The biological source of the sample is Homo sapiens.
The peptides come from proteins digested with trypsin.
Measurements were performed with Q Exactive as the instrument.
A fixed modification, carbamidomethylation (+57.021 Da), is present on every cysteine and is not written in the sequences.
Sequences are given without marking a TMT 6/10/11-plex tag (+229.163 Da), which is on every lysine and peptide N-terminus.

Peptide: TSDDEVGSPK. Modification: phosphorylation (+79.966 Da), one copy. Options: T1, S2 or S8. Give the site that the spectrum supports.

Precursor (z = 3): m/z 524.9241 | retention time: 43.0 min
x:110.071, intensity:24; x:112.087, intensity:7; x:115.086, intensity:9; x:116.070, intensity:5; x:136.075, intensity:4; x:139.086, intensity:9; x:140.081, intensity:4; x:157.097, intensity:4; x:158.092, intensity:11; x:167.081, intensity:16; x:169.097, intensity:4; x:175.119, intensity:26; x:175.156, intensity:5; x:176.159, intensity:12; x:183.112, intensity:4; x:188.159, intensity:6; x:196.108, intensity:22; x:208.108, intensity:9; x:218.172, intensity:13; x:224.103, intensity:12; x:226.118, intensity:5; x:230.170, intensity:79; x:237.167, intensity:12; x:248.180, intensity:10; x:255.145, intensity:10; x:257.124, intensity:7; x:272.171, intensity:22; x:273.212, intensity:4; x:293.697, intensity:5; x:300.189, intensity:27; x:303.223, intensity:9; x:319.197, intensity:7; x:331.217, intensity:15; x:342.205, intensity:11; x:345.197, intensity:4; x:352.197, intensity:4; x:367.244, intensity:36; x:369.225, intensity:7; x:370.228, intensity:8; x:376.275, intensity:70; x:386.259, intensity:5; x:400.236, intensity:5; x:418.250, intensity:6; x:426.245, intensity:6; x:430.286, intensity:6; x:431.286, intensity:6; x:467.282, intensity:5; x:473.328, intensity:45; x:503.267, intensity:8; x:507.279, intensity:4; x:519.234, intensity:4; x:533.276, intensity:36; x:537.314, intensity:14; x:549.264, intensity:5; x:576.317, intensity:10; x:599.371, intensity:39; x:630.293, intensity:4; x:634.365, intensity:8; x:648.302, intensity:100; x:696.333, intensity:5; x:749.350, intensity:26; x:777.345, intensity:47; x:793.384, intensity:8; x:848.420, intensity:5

It sits on S8: TSDDEVGS(ph)PK. Agreement with b3 at 533.276, b4 at 648.302 and b5 at 777.345 is found for S8 but not for S2. Checked against b3 at 533.276, b4 at 648.302 and b5 at 777.345: S8 fits, no fit for T1.

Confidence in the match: 99%
Fragment matches:
b4 648.302
tag ion 230.170
y1 376.275
b5 777.345
y2 473.328
y4-H3PO4 599.371
b3 533.276
y4-H3PO4^2 300.189
a5 749.350
b1 331.217
y2^2 237.167
a1 303.223
b2 418.250
b2-H2O 400.236
internal-VG 157.097
b4-H2O 630.293